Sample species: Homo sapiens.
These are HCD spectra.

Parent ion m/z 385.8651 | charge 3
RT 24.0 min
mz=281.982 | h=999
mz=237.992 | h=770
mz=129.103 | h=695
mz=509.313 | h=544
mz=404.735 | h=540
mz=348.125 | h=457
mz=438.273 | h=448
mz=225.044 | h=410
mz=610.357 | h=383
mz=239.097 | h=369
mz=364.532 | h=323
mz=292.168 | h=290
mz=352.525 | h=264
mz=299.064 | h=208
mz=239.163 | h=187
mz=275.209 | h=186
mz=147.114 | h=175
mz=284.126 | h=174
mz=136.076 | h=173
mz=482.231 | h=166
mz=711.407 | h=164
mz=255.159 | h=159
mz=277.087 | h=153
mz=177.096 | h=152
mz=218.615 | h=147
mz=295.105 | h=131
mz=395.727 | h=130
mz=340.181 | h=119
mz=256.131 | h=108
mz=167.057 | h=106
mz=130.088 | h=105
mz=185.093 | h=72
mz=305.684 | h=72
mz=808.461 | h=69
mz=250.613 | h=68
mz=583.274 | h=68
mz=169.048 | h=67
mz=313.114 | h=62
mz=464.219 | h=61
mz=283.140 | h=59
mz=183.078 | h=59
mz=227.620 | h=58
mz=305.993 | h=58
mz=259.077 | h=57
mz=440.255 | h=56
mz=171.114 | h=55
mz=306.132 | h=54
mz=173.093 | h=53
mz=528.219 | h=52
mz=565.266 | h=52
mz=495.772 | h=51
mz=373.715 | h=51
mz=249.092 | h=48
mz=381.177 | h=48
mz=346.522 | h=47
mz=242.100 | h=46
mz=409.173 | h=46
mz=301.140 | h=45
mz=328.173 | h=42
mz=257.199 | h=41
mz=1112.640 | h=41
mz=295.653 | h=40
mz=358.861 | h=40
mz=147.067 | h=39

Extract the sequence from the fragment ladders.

The precursor is at m/z 385.8651, its charge is 3+, and its neutral mass is 1154.573 Da.

For the y series, read from the C-terminus and start from water plus a proton (19.018):
y1 147.114: +128.096 = K
y2 275.209: +128.095 = K
y3 438.273: +163.064 = Y
y4 509.313: +71.040 = A
y5 610.357: +101.044 = T
y6 711.407: +101.050 = T
y7 808.461: +97.054 = P
MH+ exceeds the last y ion by 347.12, corresponding to an unresolved gap

b fragments, read from the N-terminus, starting with one proton (1.007):
b2 277.087: +276.080 = possibly E + M(+15.99)
b3 348.125: +71.038 = A

From these steps alone: <276.080>APTTAYKK.

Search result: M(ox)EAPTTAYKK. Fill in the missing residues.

- M(ox)E: calculated 276.078, observed 276.080
Whole peptide: calculated 1154.564 Da, measured 1154.573.

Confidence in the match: confident
What each peak is: 129.103 -> y1-H2O; 509.313 -> y4; 404.735 -> y7^2+; 348.125 -> b3; 438.273 -> y3; 610.357 -> y5; 364.532 -> precursor-CH4SO^3+; 275.209 -> y2; 147.114 -> y1; 284.126 -> b3-CH4SO; 136.076 -> imm. Y; 482.231 -> b5-CH4SO; 711.407 -> y6; 255.159 -> y4^2+; 277.087 -> b2; 395.727 -> y7-H2O^2+; 130.088 -> y1-NH3; 305.684 -> y5^2+; 808.461 -> y7; 583.274 -> b6-CH4SO; 259.077 -> b2-H2O; 440.255 -> y8^2+; 528.219 -> b5-H2O; 495.772 -> y9-H2O^2+; 249.092 -> a2; 381.177 -> b4-CH4SO; 257.199 -> y2-H2O